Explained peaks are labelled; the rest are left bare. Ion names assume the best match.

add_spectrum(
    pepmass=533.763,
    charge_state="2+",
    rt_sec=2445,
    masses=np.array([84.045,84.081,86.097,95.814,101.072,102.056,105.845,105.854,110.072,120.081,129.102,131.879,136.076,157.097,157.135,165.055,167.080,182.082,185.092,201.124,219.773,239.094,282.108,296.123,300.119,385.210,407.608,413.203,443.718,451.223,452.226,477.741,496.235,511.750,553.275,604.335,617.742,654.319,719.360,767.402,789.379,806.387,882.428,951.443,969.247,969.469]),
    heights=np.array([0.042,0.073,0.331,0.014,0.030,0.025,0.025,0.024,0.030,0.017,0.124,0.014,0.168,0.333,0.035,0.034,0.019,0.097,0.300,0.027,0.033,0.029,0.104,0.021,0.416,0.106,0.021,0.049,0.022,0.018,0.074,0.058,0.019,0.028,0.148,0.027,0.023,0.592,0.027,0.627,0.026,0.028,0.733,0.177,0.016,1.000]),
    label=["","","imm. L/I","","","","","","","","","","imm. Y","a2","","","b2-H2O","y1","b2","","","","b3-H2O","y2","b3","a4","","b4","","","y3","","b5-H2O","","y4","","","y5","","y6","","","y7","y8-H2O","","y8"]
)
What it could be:
#1 PSDLTTRNY (confident)
PTMs: none | Calculated mass: 1065.5091 Da | Species: Homo sapiens | Observed mass: 1065.511 Da | Order not fixed by the main ion series: none

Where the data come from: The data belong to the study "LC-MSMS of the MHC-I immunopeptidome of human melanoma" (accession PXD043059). Taxonomy: Homo sapiens. Recorded for this sample: extract: MHC class I immunoprecipitated peptides. The peptides were analyzed without enzymatic digestion. The experiment used orbitrap as its mass spectrometer.